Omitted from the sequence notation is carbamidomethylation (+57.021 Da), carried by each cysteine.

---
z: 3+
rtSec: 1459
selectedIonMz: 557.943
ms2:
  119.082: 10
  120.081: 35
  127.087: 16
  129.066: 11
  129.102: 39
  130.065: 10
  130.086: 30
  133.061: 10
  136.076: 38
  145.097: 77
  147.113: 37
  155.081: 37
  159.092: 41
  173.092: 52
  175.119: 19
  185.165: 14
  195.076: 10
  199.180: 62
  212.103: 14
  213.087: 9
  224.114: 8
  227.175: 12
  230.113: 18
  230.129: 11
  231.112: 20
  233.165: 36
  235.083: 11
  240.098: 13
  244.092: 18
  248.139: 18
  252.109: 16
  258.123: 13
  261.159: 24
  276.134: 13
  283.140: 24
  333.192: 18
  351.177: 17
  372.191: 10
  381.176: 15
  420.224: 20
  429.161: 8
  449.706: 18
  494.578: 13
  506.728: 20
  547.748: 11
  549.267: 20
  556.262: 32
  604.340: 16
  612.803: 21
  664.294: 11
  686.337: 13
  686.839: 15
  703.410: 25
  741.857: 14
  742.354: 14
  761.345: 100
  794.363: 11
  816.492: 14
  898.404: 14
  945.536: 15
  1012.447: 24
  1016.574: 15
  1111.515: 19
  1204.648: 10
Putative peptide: ATQFIVNHPDESWK (confident, 99%)
Mods: none
Molecular formula: C76H110N20O23
Calculated monoisotopic mass: 1670.8053 Da
Bond coverage: 12 of 13
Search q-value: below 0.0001
Protein match: Exported protein (VSAL_II0489, B6ERB2)
Position in protein: 238-251
Protein's organism: Aliivibrio salmonicida
Measured neutral mass: 1670.807 Da
Stretches of unproven order: A1-T2
Fragment assignments:
761.345	y6
145.097	a2
173.092	b2
159.092	Imm-W
129.102	y1-H2O
155.081	b2-H2O
147.113	y1
233.165	internal FI-CO
120.081	Imm-F
556.262	y9++
130.086	y1-NH3
261.159	internal FI
283.140	b3-H2O
1012.447	y8
612.803	y10++
549.267	y4
506.728	y8++
420.224	y3
1111.515	y9
248.139	internal QF-CO
230.113	internal TQ
449.706	y7++
333.192	y2
351.177	internal VNH
252.109	internal NH
381.176	y6++
686.839	y11++ M+1
742.354	y12-NH3++ M+1
741.857	y12-NH3++
898.404	y7
212.103	internal TQ-H2O
686.337	y11++
276.134	internal QF
547.748	y9-NH3++
664.294	y5
213.087	internal PD
224.114	internal NH-CO
429.161	internal PDES
Likely also present: LIDQSTAEIVETAKR, charge 3, m/z 558.64; its peaks: y1 175.119, b2 227.175, y5 604.340, y6 703.410, y7 816.492, y8 945.536, y9 1016.574, y11 1204.648

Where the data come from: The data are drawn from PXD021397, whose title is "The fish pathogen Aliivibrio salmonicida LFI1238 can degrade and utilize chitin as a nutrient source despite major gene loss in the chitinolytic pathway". Derived from Aliivibrio salmonicida LFI1238. Sample details: strain: LFI1238; medium: minimal medium with 1% beta-chitin as sole carbon source; time: mid-exponential phase. The protein sample was treated with trypsin for digestion. For these measurements the instrument was Q Exactive and fragmentation was done by HCD.